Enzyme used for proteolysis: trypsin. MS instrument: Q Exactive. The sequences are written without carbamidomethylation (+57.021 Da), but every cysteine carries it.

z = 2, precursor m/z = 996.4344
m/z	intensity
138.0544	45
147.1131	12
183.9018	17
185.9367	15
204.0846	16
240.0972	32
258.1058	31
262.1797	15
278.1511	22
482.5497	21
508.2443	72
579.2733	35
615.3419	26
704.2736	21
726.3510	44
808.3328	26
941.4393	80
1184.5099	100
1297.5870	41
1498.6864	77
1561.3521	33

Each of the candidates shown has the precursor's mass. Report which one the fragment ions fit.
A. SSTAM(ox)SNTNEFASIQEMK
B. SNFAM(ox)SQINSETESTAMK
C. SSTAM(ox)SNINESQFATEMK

The answer is C, SSTAM(ox)SNINESQFATEMK. Number of matched b and y ions: 4 for A, 2 for B and 9 for C.

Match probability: 99%
Matched peaks: 147.11 [y1] | 258.11 [b3-18] | 278.15 [y2] | 508.24 [y4] | 579.27 [y5] | 726.35 [y6] | 941.44 [y8] | 1184.51 [y10] | 1297.59 [y11] | 1498.69 [y13]